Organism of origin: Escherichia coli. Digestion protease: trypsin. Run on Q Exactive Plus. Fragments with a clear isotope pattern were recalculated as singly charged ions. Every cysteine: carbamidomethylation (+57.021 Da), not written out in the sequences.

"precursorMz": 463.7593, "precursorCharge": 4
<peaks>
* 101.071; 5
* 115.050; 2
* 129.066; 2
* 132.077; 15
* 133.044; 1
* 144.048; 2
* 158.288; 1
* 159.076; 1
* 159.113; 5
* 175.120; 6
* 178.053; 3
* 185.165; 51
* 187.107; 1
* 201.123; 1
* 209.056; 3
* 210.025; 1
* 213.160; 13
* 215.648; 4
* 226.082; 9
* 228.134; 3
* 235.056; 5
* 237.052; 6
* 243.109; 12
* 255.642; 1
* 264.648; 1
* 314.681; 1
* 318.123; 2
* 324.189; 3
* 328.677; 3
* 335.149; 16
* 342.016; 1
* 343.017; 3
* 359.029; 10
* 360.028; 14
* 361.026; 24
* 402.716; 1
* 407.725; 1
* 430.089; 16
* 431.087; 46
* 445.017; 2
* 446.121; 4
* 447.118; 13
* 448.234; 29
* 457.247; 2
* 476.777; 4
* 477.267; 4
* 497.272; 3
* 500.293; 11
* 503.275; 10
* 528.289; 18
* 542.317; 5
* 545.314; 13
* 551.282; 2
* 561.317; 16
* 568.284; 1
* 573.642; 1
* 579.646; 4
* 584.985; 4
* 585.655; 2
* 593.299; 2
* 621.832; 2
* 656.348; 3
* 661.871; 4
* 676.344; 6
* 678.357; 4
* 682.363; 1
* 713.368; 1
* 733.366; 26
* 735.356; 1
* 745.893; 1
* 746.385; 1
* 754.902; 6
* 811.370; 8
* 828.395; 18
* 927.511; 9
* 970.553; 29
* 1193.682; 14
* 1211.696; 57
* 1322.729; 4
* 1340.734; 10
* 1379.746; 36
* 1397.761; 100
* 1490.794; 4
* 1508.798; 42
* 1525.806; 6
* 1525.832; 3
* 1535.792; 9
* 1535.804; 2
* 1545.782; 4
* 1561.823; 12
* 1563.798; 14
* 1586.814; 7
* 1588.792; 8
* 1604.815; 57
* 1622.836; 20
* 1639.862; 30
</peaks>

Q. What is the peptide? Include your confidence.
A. {"VINQGEGAIPARTDRVR": "99%"}

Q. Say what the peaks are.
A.
y1+: 175.12
y3++: 215.65
y4+: 545.31
y8+: 970.55
y8+++: 324.19
y9++: 542.32
y11+: 1211.70
y12+: 1340.73
y13+: 1397.76
y14+: 1525.83
y15+: 1639.86
y16+++: 584.99
b2+: 213.16
y4-NH3+: 528.29
y4-NH3++: 264.65
y5-H2O++: 314.68
y8-H2O++: 476.78
y8-NH3++: 477.27
y11-H2O+: 1193.68
y12-H2O+: 1322.73
y12-H2O++: 661.87
y13-H2O+: 1379.75
y14-NH3+: 1508.80
y14-NH3++: 754.90
y15-NH3+: 1622.84
a2+: 185.17
int(GA): 129.07
int(IN): 228.13
int(NQ): 243.11
immonium Q: 101.07

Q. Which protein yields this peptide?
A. FKBP-type 22 kDa peptidyl-prolyl cis-trans isomerase (fklB, P0A9L3), residues 108 to 124.